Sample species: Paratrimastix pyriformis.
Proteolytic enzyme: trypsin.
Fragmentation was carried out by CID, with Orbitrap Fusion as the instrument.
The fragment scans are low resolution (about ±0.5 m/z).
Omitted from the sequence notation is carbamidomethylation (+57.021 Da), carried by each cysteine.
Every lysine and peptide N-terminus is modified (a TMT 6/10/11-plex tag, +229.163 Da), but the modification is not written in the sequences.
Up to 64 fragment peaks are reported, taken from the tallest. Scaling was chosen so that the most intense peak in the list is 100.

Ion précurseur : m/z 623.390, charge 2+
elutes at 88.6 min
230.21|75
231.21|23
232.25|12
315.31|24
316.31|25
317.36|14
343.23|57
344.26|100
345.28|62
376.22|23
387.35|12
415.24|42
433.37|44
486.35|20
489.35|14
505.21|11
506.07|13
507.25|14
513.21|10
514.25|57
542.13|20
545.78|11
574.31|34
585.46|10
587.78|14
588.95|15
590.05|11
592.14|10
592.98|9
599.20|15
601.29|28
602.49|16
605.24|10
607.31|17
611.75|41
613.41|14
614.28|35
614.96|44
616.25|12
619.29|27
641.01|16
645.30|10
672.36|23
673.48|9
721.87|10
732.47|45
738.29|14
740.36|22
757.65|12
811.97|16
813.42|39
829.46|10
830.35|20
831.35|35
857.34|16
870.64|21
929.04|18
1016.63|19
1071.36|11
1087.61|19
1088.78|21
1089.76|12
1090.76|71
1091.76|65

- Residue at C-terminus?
  K (lysine).

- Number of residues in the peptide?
  A total of 7 residues.

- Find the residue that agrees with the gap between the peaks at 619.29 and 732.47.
  The gap amounts to 113.18; the matching residue is leucine or isoleucine (L/I) at residue mass 113.08.

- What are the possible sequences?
  GQVLWGK
Confidence: 98%

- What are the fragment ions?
  376.22: y1
415.24: b2
433.37: y2
486.35: a3
514.25: b3
601.29: y3-18
614.28: precursor-18^2
619.29: y3
732.47: y4
813.42: b5
831.35: y5